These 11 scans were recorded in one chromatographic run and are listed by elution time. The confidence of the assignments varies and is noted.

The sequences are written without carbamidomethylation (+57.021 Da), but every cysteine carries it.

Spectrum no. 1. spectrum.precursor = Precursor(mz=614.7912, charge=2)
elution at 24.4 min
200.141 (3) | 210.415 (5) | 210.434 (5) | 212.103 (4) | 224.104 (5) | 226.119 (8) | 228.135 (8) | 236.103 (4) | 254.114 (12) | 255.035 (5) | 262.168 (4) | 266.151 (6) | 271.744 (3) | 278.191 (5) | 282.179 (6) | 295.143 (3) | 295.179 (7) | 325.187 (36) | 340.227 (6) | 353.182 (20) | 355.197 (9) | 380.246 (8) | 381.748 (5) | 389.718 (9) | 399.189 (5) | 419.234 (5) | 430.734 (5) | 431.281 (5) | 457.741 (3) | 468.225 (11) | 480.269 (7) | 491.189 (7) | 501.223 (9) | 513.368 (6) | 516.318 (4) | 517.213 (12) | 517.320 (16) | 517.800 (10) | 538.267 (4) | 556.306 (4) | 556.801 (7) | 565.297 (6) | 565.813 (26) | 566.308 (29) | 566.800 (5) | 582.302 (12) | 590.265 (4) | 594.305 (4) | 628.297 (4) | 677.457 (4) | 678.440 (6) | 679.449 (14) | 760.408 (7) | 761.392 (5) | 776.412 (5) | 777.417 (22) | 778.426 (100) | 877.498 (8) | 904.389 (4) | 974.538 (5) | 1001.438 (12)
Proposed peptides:
- SS[Phospho]PVPVSDTQK[Label:2H(4)] (more likely than not, 80%)
- S[Phospho]SPVPVSDTQK[Label:2H(4)] (less likely, 15%)
The doubt is over which residue is modified.
Protein's organism: Homo sapiens
Annotated peaks for the first candidate:
380.246	y3
582.302	y5
778.426	y7
389.718	y7^2+
877.498	y8
974.538	y9
255.035	b2
262.168	y2-NH3
760.408	y7-H2O
761.392	y7-NH3
430.734	y8-NH3^2+
254.114	b3-H3PO4
353.182	b4-H3PO4
565.813	p-H3PO4^2+
399.189	internal PVSD
628.297	internal PVSDTQ

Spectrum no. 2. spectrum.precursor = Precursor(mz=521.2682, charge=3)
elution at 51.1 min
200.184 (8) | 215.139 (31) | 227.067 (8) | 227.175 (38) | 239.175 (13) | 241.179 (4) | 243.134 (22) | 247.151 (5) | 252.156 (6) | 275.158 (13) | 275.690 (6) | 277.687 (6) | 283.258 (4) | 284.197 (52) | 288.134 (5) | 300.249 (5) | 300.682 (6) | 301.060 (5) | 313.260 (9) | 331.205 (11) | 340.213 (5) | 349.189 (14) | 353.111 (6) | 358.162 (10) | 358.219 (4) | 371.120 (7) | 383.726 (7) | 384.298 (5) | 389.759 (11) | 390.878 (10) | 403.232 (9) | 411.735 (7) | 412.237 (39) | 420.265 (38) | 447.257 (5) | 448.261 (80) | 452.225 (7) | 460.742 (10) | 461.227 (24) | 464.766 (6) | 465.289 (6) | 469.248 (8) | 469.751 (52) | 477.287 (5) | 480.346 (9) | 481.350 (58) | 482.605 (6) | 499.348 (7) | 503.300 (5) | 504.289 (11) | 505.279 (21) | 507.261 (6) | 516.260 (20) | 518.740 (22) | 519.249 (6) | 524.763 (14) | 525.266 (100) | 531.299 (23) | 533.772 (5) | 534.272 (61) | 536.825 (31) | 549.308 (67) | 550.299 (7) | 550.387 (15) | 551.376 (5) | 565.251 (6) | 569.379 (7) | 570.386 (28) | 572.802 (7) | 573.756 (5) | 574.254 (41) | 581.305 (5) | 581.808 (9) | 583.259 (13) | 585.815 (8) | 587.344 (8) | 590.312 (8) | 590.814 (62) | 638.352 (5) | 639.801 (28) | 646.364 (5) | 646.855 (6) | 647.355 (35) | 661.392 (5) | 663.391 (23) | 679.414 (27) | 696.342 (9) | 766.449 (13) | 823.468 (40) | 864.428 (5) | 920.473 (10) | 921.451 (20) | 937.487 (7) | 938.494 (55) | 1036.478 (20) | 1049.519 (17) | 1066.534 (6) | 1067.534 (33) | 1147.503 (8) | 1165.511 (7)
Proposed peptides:
- GILLEDGSES[Phospho]PAK[Label:2H(4)]R[Label:13C(6)] (almost certain, 98%)
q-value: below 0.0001
Protein's organism: Homo sapiens
Annotated peaks:
313.260	y2
384.298	y3
481.350	y4
241.179	y4^2+
864.428	y7
921.451	y8
461.227	y8^2+
1036.478	y9
518.740	y9^2+
1165.511	y10
583.259	y10^2+
639.801	y11^2+
696.342	y12^2+
284.197	b3
275.690	y5-H3PO4^2+
679.414	y6-H3PO4
340.213	y6-H3PO4^2+
766.449	y7-H3PO4
383.726	y7-H3PO4^2+
823.468	y8-H3PO4
412.237	y8-H3PO4^2+
452.225	y8-H2O^2+
938.494	y9-H3PO4
469.751	y9-H3PO4^2+
1067.534	y10-H3PO4
1147.503	y10-H2O
534.272	y10-H3PO4^2+
574.254	y10-H2O^2+
590.814	y11-H3PO4^2+
647.355	y12-H3PO4^2+
215.139	internal LE-CO
227.175	internal IL
243.134	internal LE
358.162	internal LED

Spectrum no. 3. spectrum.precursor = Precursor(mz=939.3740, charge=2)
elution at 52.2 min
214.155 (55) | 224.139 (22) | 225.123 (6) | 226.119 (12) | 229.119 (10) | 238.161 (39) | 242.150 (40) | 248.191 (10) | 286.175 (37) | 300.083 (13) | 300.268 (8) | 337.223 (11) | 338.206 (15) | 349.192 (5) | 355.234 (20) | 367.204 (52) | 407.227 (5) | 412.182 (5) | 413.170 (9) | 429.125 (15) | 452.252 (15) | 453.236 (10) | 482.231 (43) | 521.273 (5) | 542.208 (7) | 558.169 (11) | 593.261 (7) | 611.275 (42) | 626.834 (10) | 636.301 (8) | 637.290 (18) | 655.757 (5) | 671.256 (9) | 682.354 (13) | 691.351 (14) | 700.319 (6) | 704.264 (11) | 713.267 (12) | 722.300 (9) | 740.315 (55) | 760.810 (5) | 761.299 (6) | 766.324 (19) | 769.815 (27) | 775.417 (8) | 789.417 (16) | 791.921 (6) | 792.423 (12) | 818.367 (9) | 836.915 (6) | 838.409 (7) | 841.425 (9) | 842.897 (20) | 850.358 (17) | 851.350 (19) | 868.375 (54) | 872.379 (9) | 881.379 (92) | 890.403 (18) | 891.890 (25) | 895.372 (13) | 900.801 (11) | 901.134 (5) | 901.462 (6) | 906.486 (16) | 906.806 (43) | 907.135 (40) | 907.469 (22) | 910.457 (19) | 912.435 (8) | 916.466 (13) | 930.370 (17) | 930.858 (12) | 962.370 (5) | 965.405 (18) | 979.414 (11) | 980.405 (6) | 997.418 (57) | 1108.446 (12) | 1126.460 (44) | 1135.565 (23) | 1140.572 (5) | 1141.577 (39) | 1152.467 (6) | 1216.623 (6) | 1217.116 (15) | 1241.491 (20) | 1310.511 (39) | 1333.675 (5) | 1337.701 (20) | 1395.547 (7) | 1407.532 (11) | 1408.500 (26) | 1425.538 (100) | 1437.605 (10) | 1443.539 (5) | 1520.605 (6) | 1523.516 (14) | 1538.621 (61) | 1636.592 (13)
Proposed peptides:
- QLLDS[Phospho]DEEQEEDEGR[Label:13C(6)] (almost certain, 99%)
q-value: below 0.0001
Protein's organism: Homo sapiens
Annotated peaks:
238.161	y2
367.204	y3
482.231	y4
611.275	y5
740.315	y6
868.375	y7
997.418	y8
1126.460	y9
1241.491	y10
1408.500	y11
1523.516	y12
1636.592	y13
242.150	b2
355.234	b3
349.192	y3-H2O
593.261	y5-H2O
722.300	y6-H2O
850.358	y7-H2O
851.350	y7-NH3
979.414	y8-H2O
1108.446	y9-H2O
1310.511	y11-H3PO4
655.757	y11-H3PO4^2+
1425.538	y12-H3PO4
713.267	y12-H3PO4^2+
1538.621	y13-H3PO4
769.815	y13-H3PO4^2+
224.139	b2-H2O
225.123	b2-NH3
337.223	b3-H2O
338.206	b3-NH3
452.252	b4-H2O
453.236	b4-NH3
214.155	a2
930.370	p-H2O^2+
930.858	p-NH3^2+
229.119	internal LD

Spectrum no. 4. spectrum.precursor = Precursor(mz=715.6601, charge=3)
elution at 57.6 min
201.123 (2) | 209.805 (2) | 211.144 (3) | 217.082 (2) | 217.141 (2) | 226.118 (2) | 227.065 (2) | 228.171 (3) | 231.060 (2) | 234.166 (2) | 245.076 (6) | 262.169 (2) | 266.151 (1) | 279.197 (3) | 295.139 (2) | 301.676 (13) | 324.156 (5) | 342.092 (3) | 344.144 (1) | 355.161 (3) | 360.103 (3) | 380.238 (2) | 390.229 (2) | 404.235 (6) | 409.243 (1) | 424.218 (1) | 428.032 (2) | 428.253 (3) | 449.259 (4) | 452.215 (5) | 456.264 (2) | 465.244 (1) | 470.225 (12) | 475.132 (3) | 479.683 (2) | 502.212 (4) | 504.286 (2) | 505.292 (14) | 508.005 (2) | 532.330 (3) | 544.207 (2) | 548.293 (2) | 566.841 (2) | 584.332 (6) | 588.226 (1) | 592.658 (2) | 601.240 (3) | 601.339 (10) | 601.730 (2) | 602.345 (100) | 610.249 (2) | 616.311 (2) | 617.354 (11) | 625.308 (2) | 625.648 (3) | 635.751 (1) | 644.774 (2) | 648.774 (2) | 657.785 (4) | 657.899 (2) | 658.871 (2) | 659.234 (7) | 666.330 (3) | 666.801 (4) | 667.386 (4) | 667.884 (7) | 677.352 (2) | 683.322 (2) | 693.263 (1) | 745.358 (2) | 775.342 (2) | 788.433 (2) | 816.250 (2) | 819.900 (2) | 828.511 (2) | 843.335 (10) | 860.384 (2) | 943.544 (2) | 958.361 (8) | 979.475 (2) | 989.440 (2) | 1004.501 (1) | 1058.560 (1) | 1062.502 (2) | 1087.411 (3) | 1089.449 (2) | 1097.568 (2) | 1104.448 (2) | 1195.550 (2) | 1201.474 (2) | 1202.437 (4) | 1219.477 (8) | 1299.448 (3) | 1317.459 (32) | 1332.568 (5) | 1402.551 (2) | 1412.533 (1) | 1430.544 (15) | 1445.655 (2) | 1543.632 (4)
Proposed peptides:
- AR[Label:13C(6)]TS[Phospho]PDEDEDDLLPPEQK[Label:2H(4)] (highly likely, 85%)
- AR[Label:13C(6)]T[Phospho]SPDEDEDDLLPPEQK[Label:2H(4)] (less likely, 10%)
The doubt is over which residue is modified.
Protein's organism: Homo sapiens
Annotated peaks for the first candidate:
279.197	y2
505.292	y4
602.345	y5
301.676	y5^2+
828.511	y7
943.544	y8
1058.560	y9
234.166	b2
502.212	b4
843.335	b7
958.361	b8
479.683	b8^2+
1087.411	b9
544.207	b9^2+
1202.437	b10
1317.459	b11
659.234	b11^2+
1430.544	b12
1543.632	b13
262.169	y2-NH3
390.229	y3-H2O
584.332	y5-H2O
217.141	b2-NH3
404.235	b4-H3PO4
616.311	b6-H3PO4
745.358	b7-H3PO4
860.384	b8-H3PO4
1104.448	b10-H3PO4
1219.477	b11-H3PO4
1299.448	b11-H2O
610.249	b11-H3PO4^2+
1332.568	b12-H3PO4
1412.533	b12-H2O
1445.655	b13-H3PO4
1402.551	a12
211.144	internal LP
217.082	internal DE-CO
227.065	internal DE-H2O
231.060	internal DD
245.076	internal DE
324.156	internal PPE
342.092	internal DED-H2O
344.144	internal DDL
355.161	internal PEQ
360.103	internal DED
452.215	internal PPEQ
475.132	internal DEDD

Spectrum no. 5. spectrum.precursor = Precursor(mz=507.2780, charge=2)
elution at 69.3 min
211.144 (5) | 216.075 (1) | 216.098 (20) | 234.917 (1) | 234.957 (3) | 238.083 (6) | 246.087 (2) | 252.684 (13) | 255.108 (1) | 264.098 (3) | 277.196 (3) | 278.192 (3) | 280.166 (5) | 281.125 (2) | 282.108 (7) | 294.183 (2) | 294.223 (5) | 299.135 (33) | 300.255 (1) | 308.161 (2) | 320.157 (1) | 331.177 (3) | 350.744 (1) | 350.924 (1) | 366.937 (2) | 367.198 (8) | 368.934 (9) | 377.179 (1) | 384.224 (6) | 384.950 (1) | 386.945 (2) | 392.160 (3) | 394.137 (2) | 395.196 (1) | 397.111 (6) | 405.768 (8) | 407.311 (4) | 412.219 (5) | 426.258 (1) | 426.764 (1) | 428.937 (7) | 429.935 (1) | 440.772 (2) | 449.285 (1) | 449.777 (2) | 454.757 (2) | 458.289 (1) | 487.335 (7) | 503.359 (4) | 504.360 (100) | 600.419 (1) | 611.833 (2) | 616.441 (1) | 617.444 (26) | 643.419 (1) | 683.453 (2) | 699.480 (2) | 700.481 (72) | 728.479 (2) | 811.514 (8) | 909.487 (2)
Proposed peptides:
- SQT[Phospho]LPIIR[Label:13C(6)] (almost certain, 99%)
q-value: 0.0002
Protein's organism: Homo sapiens
Annotated peaks:
294.223	y2
407.311	y3
504.360	y4
252.684	y4^2+
617.444	y5
216.098	b2
397.111	b3
277.196	y2-NH3
487.335	y4-NH3
600.419	y5-NH3
700.481	y6-H3PO4
350.744	y6-H3PO4^2+
909.487	y7-NH3
454.757	y7-H2O^2+
299.135	b3-H3PO4
412.219	b4-H3PO4
458.289	p-H3PO4^2+
211.144	internal LP
392.160	internal T[Phospho]LP

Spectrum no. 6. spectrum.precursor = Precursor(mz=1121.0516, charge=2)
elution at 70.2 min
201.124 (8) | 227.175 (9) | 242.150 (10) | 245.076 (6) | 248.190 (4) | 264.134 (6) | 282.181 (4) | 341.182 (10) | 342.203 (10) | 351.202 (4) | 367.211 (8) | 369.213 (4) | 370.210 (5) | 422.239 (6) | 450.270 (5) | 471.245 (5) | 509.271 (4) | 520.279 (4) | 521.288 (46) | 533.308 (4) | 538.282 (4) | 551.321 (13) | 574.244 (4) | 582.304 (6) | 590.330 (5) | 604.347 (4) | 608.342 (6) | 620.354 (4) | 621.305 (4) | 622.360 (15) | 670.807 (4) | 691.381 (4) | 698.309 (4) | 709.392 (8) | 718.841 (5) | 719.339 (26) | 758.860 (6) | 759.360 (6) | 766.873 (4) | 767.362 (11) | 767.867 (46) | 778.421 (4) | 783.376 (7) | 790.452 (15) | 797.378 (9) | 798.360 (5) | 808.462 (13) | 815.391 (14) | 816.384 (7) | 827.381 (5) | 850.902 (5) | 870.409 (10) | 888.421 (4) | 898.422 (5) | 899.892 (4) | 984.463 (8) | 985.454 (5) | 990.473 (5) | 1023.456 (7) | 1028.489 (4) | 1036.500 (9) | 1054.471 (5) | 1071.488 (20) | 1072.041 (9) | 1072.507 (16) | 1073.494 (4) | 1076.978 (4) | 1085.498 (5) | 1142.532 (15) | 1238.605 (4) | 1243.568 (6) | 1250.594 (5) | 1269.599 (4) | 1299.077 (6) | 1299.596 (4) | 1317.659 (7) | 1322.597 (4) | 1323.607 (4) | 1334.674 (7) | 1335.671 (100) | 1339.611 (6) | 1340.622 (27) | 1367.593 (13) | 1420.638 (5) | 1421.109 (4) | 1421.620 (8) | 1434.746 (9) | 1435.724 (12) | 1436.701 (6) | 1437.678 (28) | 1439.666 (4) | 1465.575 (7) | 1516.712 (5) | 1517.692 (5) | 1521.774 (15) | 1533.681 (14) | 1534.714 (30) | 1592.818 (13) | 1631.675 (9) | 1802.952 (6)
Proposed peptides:
- TVGT[Phospho]PIASVPGSTNTGTVPGSEK[Label:2H(4)] (highly likely, 85%)
- T[Phospho]VGTPIASVPGSTNTGTVPGSEK[Label:2H(4)] (less likely, 10%)
The doubt is over which residue is modified.
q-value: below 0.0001
Protein's organism: Homo sapiens
Annotated peaks for the first candidate:
367.211	y3
521.288	y5
620.354	y6
778.421	y8
1238.605	y13
1335.671	y14
1434.746	y15
1521.774	y16
1592.818	y17
1802.952	y19
201.124	b2
582.304	y12-H2O^2+
1317.659	y14-H2O
341.182	b4-H3PO4
551.321	b6-H3PO4
622.360	b7-H3PO4
709.392	b8-H3PO4
808.462	b9-H3PO4
888.421	b9-H2O
1072.041	p-H3PO4^2+
282.181	internal PIA
369.213	internal PIAS

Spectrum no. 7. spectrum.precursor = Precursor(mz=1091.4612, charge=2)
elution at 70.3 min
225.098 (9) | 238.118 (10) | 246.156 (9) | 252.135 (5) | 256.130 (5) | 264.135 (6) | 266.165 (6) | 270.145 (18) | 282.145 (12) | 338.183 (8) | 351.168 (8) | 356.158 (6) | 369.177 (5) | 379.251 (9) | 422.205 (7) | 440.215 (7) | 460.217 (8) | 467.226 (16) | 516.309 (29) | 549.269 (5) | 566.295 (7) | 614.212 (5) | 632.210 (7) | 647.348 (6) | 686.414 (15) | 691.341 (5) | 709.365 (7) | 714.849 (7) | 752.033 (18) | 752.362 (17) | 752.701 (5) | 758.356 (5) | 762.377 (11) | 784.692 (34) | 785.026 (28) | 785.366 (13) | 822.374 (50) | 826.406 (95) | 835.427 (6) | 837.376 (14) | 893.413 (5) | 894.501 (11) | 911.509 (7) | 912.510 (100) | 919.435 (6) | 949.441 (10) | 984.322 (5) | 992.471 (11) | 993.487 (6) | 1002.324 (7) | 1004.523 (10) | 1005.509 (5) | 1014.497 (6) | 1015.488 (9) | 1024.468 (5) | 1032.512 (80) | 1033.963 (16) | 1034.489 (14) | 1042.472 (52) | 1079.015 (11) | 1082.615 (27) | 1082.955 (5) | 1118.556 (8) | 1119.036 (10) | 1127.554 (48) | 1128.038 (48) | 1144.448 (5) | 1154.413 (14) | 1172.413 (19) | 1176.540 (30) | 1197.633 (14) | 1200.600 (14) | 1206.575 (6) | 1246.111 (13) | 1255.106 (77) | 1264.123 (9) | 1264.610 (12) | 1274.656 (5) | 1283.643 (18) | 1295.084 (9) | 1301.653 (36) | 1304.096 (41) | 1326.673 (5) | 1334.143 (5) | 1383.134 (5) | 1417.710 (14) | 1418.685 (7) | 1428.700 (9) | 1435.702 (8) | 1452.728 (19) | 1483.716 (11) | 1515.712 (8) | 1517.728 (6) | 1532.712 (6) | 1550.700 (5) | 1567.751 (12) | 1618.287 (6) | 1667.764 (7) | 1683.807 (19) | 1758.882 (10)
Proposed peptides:
- GEGGSEDGS[Phospho]EDGLPEGIHLDK[Label:2H(4)] (almost certain, 98%)
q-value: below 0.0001
Protein's organism: Homo sapiens
Annotated peaks:
266.165	y2
379.251	y3
516.309	y4
686.414	y6
912.510	y8
1082.615	y10
1197.633	y11
1326.673	y12
1550.700	y14
632.210	b7
894.501	y8-H2O
1452.728	y14-H3PO4
1532.712	y14-H2O
1567.751	y15-H3PO4
949.441	y19-H3PO4^2+
614.212	b7-H2O
1002.324	b11-H3PO4
1042.472	p-H3PO4^2+
1082.955	p-NH3^2+
647.348	internal PEGIHL

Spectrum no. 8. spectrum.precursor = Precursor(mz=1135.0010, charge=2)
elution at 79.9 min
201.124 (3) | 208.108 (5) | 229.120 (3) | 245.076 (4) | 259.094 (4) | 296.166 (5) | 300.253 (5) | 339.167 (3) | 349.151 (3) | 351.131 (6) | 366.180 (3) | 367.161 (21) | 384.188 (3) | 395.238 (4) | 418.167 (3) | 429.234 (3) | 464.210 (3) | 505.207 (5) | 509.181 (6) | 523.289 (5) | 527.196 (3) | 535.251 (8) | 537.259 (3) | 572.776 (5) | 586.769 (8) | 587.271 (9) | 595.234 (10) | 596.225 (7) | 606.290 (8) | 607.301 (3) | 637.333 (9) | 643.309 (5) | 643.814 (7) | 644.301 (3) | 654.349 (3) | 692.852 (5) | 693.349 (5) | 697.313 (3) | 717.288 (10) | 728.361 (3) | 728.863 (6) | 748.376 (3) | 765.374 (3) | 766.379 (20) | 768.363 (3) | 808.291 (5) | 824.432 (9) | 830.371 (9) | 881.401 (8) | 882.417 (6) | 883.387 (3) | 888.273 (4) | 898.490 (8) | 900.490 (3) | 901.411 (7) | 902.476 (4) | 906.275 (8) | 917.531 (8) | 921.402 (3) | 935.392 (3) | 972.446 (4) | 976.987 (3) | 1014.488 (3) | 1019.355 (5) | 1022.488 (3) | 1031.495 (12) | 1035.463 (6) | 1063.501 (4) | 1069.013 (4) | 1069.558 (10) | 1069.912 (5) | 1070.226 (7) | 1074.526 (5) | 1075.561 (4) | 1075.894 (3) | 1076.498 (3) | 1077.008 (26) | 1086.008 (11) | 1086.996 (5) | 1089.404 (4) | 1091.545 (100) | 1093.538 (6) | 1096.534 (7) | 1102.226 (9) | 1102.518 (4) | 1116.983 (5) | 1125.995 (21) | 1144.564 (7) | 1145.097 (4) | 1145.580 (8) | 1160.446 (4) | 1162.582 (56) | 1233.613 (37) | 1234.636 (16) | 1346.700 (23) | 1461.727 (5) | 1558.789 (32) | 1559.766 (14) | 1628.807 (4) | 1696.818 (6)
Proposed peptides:
- QPGTCS[Phospho]PDLAAPLDENGAVDR[Label:13C(6)] (almost certain, 99%)
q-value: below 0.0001
Protein's organism: Homo sapiens
Annotated peaks:
296.166	y2
395.238	y3
523.289	y5
637.333	y6
766.379	y7
881.401	y8
1091.545	y10
1162.582	y11
1233.613	y12
1346.700	y13
1461.727	y14
1558.789	y15
384.188	b4
748.376	y7-H2O
1074.526	y10-NH3
1144.564	y11-H2O
208.108	b2-H2O
366.180	b4-H2O
367.161	b4-NH3
527.196	b5-NH3
906.275	b8-NH3
1019.355	b9-NH3
1089.404	b10-H2O
1160.446	b11-H2O
1086.008	p-H3PO4^2+
1125.995	p-H2O^2+
201.124	internal DL-CO
229.120	internal DL
245.076	internal DE

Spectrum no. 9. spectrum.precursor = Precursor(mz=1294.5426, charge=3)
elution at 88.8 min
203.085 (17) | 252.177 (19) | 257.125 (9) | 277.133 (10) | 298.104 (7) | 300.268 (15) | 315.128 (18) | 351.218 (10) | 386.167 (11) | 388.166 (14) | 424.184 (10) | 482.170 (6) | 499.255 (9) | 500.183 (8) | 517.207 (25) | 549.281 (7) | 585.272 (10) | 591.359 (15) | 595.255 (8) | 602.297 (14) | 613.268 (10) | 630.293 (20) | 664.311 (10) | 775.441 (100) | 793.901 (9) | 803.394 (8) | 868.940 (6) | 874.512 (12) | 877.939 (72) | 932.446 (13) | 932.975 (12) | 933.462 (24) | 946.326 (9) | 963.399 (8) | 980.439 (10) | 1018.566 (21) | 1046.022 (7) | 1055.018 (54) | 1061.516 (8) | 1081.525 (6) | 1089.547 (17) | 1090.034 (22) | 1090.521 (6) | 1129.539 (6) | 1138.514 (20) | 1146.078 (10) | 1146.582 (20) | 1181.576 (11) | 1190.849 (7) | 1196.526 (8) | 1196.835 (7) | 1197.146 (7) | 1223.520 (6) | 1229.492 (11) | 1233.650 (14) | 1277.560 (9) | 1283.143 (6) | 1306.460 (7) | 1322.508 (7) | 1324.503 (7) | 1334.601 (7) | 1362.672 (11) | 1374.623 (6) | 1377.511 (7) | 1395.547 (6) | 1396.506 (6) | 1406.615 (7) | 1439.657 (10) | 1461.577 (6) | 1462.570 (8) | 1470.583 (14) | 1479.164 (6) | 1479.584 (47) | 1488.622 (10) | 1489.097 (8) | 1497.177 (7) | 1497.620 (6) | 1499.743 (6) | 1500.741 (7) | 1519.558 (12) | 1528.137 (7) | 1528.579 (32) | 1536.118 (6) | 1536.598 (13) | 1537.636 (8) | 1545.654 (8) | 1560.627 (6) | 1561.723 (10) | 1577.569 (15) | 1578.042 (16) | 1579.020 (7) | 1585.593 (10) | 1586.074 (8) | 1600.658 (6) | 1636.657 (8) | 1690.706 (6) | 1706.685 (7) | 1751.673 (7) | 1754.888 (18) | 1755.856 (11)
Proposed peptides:
- VADS[Phospho]SSFDEDSSDALS[Phospho]PEQPASHESQGSVPSPLEAR[Label:13C(6)] (less likely, 25%)
- VADSS[Phospho]SFDEDSSDALS[Phospho]PEQPASHESQGSVPSPLEAR[Label:13C(6)] (less likely, 20%)
- VADSSS[Phospho]FDEDSSDALS[Phospho]PEQPASHESQGSVPSPLEAR[Label:13C(6)] (less likely, 20%)
- VADSSSFDEDS[Phospho]SDALS[Phospho]PEQPASHESQGSVPSPLEAR[Label:13C(6)] (less likely, 15%)
The doubt is over which residue is modified.
Annotated peaks for the first candidate:
252.177	y2
591.359	y5
775.441	y7
874.512	y8
1018.566	y10
1233.650	y12
1362.672	y13
1499.743	y14
793.901	y15^2+
1754.888	y17
877.939	y17^2+
1055.018	y20^2+
1138.514	y21^2+
1497.177	y28^2+
868.940	y17-H2O^2+
932.975	y18-H2O^2+
933.462	y18-NH3^2+
1046.022	y20-H2O^2+
1089.547	y21-H3PO4^2+
1146.078	y22-H3PO4^2+
1181.576	y23-H3PO4^2+
1488.622	y28-NH3^2+
1545.654	y29-H2O^2+
1324.503	b13-H3PO4
1146.582	y22-H3PO4^2+ 13C
1500.741	y14 13C

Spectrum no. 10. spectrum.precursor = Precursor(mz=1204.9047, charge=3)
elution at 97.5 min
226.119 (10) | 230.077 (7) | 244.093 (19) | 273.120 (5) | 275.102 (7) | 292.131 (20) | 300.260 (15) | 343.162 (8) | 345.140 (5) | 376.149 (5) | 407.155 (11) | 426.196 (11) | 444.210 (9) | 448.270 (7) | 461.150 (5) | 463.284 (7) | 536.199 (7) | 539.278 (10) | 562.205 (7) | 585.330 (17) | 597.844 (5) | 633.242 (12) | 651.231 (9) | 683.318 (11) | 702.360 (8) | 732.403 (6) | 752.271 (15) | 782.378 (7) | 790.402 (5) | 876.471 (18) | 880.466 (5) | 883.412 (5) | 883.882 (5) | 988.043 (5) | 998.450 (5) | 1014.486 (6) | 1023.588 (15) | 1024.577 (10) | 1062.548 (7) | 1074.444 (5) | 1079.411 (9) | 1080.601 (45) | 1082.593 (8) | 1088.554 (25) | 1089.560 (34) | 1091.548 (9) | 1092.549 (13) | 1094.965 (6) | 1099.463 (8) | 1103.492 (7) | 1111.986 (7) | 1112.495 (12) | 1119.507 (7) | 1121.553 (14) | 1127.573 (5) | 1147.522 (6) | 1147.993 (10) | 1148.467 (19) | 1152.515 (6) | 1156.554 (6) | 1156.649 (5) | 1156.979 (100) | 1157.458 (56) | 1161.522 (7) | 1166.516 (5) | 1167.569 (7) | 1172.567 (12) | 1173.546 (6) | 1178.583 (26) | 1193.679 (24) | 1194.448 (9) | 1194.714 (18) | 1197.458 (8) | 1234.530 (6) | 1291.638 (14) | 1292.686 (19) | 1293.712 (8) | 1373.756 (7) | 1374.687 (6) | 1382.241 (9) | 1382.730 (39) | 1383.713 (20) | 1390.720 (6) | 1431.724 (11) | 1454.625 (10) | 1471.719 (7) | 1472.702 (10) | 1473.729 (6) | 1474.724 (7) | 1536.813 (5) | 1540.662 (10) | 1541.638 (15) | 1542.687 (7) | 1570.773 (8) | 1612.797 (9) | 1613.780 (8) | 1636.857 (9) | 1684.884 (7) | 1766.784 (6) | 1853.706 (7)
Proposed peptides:
- YQDEDTPPQEHISPQITNEVIGPELVHVS[Phospho]EK[Label:2H(4)] (almost certain, 99%)
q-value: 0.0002
Protein's organism: Homo sapiens
Annotated peaks:
683.318	y5
782.378	y6
1121.553	y9
1178.583	y10
1291.638	y11
1390.720	y12
292.131	b2
407.155	b3
536.199	b4
651.231	b5
752.271	b6
1074.444	b9
1540.662	b13
1111.986	b19^2+
1161.522	b20^2+
448.270	y4-H3PO4
585.330	y5-H3PO4
1023.588	y9-H3PO4
1080.601	y10-H3PO4
1193.679	y11-H3PO4
1636.857	y15-H3PO4
988.043	y18-H3PO4^2+
1156.649	y21-H3PO4^2+
1382.241	y25-H3PO4^2+
275.102	b2-NH3
1103.492	b19-NH3^2+
1152.515	b20-H2O^2+
343.162	internal NEV
345.140	internal TNE
444.210	internal TNEV
461.150	internal DEDT
702.360	internal PPQEHI
1112.495	b19^2+ 13C

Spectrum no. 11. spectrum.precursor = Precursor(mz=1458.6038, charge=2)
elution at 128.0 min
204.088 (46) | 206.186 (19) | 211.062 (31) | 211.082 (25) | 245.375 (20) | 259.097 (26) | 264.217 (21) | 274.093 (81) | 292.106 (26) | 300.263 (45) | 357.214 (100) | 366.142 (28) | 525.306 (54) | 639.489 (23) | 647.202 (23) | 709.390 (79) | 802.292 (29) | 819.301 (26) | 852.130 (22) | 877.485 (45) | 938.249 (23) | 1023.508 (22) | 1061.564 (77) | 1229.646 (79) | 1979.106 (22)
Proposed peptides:
- STS[Phospho]PSDS[Phospho]LPCSLAGS[Phospho]PAPSPAPSPAPAGL (less likely, 15%)
- S[Phospho]TSPSDS[Phospho]LPCSLAGS[Phospho]PAPSPAPSPAPAGL (less likely, 5%)
- STSPSDS[Phospho]LPCS[Phospho]LAGS[Phospho]PAPSPAPSPAPAGL (less likely, 5%)
The doubt is over which residue is modified.
Annotated peaks for the first candidate:
357.214	y4
525.306	y6
709.390	y8
877.485	y10
1061.564	y12
1229.646	y14

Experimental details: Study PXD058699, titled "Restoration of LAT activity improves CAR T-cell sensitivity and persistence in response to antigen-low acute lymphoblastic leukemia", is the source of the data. The material is from Homo sapiens. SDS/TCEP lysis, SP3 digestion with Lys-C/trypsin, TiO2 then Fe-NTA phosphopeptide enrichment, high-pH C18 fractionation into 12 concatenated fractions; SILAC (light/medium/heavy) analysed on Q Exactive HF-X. The sample: strain: Jurkat (CD22BBz CAR clone) co-incubated with NALM6; material: cells; time: 15 min co-incubation; extract: phosphopeptides (TiO2 and Fe-NTA enrichment); fraction: high pH fraction 5. Proteolysis: trypsin. Instrument: Q Exactive HF-X (fragmentation by HCD).